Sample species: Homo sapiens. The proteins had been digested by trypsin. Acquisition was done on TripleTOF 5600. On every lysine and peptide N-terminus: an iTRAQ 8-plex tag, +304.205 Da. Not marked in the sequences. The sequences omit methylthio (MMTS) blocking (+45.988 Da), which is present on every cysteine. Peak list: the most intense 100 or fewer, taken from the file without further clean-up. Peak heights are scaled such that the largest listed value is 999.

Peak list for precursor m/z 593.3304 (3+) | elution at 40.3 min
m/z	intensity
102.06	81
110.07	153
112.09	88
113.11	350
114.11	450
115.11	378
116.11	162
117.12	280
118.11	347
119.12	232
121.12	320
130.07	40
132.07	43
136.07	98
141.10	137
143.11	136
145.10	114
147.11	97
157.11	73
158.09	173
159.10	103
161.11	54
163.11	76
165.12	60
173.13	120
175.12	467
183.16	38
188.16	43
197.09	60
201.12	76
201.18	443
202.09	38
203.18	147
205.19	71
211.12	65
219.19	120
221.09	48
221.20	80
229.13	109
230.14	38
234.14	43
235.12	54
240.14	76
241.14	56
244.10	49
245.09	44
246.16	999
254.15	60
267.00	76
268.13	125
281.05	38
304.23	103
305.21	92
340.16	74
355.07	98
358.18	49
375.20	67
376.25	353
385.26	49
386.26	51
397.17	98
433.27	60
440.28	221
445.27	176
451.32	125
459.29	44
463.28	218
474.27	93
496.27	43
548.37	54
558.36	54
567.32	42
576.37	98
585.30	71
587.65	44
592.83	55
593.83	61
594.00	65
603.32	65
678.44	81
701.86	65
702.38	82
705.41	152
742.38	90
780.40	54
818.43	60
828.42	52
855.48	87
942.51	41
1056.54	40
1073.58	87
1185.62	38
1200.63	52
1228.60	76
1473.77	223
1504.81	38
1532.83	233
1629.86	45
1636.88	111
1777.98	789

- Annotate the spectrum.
    102.06 E immonium
  112.09 R-NH3 immonium
  113.11 tag reporter
  114.11 tag reporter
  115.11 tag reporter
  116.11 tag reporter
  117.12 tag reporter
  118.11 tag reporter
  119.12 tag reporter
  121.12 tag reporter
  157.11 y1-H2O+
  158.09 y1-NH3+
  175.12 y1+
  229.13 y2-NH3+
  246.16 y2+
  358.18 y3-NH3+
  375.20 y3+
  376.25 b1+
  445.27 b2-H2O+
  463.28 b2+
  474.27 y4+
  548.37 a3+
  558.36 b3-H2O+
  576.37 b3+
  585.30 y5-H2O+
  587.65 p-NH3+++
  603.32 y5+
  701.86 y12++
  702.38 b10++
  705.41 b4+
  742.38 y6-NH3+
  855.48 y7-NH3+
  942.51 y8-NH3+
  1056.54 y9-NH3+
  1073.58 y9+
  1532.83 b11+
  1777.98 p+

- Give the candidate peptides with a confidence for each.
  ASLENSLREVEAR
Estimated confidence: 99%

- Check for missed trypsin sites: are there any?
  Missed cleavages: 1; C-terminal to R8.

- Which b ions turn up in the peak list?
  b1, b2, b3, b4, b10 and b11.

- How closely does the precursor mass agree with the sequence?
  Theoretical m/z = 593.3285, thus error = +3.2 ppm.